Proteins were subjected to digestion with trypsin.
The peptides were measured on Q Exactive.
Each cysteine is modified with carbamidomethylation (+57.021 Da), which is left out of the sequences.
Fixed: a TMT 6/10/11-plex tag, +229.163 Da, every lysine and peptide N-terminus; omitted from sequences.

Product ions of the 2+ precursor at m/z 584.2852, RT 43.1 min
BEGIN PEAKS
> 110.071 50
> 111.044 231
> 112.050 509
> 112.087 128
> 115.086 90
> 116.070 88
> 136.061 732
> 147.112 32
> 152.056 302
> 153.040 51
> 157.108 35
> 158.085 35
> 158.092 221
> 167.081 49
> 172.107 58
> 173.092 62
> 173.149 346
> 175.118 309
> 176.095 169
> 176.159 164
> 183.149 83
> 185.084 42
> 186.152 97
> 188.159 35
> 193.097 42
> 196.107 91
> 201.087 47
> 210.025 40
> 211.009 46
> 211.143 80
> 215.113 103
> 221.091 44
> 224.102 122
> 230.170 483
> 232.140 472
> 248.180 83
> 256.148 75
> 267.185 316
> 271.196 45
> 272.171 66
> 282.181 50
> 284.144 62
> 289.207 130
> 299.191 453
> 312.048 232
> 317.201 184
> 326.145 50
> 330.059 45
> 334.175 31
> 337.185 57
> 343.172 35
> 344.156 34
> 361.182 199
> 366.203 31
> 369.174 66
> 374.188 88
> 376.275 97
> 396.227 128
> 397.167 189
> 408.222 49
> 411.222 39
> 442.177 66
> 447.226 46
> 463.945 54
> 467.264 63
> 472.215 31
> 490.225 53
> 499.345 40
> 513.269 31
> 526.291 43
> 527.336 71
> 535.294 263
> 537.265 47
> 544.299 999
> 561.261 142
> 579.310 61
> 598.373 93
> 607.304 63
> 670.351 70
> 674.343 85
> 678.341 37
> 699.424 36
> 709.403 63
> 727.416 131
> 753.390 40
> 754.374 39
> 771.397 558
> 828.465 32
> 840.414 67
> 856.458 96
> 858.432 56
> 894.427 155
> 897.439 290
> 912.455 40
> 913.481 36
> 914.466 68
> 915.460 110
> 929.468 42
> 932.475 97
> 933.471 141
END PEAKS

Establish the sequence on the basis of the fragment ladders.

The precursor ion at m/z 584.2852 carries charge 2+, so its neutral mass is 1166.556 Da.

The y ions, taken from the C-terminus, build up from water plus a proton (19.018):
y1 175.118: +156.100 = R
y2 232.140: +57.022 = G
y3 361.182: +129.042 = E
y4 490.225: +129.043 = E
y5 561.261: +71.036 = A
y6 674.343: +113.082 = L/I
y7 771.397: +97.054 = P
The last y ion falls 396.17 short of MH+, which corresponds to S(+79.97) with the terminal +229.16

b ions read from the N-terminal end; the starting point is a proton (1.007):
b1 397.167: +396.160 = S(+79.97) with the terminal +229.16
b3 607.304: +210.137 = a gap that could be L/I + P
b4 678.341: +71.037 = A

The peptide that matches is S[+79.9663]PLAEEGR, with a calculated mass of 1166.554 Da. The steps do not tell L from I, so the letters chosen there are not shown by the ladders.

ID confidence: 99%
What each peak is: imm(R-NH3) 112.087 | y1-H2O 157.108 | y1-NH3 158.092 | y1 175.118 | y2-NH3 215.113 | whole tag 230.170 | y2 232.140 | int PLA 282.181 | y3-H2O 343.172 | y3-NH3 344.156 | y3 361.182 | a1 369.174 | b1 397.167 | int PLAE 411.222 | y4-H2O 472.215 | y4 490.225 | precursor-H3PO4++ 535.294 | y5 561.261 | a3 579.310 | b3 607.304 | y6 674.343 | b4 678.341 | b5-H3PO4 709.403 | y7-H2O 753.390 | y7-NH3 754.374 | y7 771.397